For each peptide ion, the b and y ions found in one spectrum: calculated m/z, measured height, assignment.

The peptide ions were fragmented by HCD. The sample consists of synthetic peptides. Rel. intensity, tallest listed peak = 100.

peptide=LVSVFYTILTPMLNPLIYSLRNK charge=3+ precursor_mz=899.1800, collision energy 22
147.113 | 4.9 = y1
213.160 | 16.3 = b2
261.156 | 7.5 = y2
300.192 | 12.5 = b3
399.260 | 7.1 = b4
447.264 | 5.2 = y7^2
546.329 | 5.9 = b5
609.354 | 4.8 = y10^2
665.896 | 4.7 = y11^2
709.392 | 10.1 = b6
779.942 | 77.4 = y13^2
780.436 | 50.6 = y6
830.466 | 82.3 = y14^2
887.008 | 100.0 = y15^2
943.550 | 46.7 = y16^2
994.074 | 70.1 = y17^2
1075.606 | 71.9 = y18^2
1137.655 | 4.4 = b10
1149.140 | 77.4 = y19^2
1198.674 | 8.7 = y20^2
1242.190 | 46.1 = y21^2
1558.877 | 9.2 = y13

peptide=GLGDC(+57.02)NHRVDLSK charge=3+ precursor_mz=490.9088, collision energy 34
147.113 | 29.4 = y1
171.113 | 19.5 = b2
228.134 | 4.1 = b3
234.145 | 13.4 = y2
347.229 | 8.0 = y3
564.783 | 18.0 = y9^2
622.296 | 10.1 = y10^2
650.807 | 100.0 = y11^2
717.425 | 5.4 = y6

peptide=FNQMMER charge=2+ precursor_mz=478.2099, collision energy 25
175.119 | 19.2 = y1
262.119 | 36.9 = b2
304.162 | 21.4 = y2
347.654 | 2.7 = y5^2
390.177 | 15.8 = b3
404.676 | 11.6 = y6^2
435.202 | 61.9 = y3
521.218 | 3.1 = b4
566.242 | 76.8 = y4
694.301 | 100.0 = y5
808.344 | 52.7 = y6

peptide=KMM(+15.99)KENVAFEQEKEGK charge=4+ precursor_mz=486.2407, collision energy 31
147.113 | 44.4 = y1
204.134 | 53.9 = y2
231.140 | 4.9 = y4^2
240.129 | 18.1 = y6^3
260.143 | 2.9 = b2
283.143 | 4.0 = y7^3
332.166 | 3.1 = y8^3
332.661 | 6.1 = b5^2
333.177 | 24.9 = y3
359.690 | 7.2 = y6^2
389.683 | 9.5 = b6^2
407.178 | 16.3 = b3
424.211 | 16.8 = y7^2
439.217 | 15.3 = b7^2
461.272 | 30.4 = y4
474.736 | 18.8 = b8^2
497.746 | 68.8 = y8^2
533.264 | 100.0 = y9^2
535.273 | 13.8 = b4
548.270 | 16.5 = b9^2
561.607 | 10.4 = y14^3
580.276 | 8.8 = b14^3
582.798 | 18.6 = y10^2
590.314 | 44.4 = y5
599.283 | 10.9 = b15^3
605.287 | 37.5 = y15^3
612.791 | 15.5 = b10^2
639.820 | 8.9 = y11^2
704.341 | 12.1 = y12^2
718.373 | 24.0 = y6
741.342 | 4.9 = b12^2
768.389 | 9.8 = y13^2
778.359 | 4.1 = b6
847.416 | 24.2 = y7
994.484 | 16.0 = y8
1065.521 | 8.0 = y9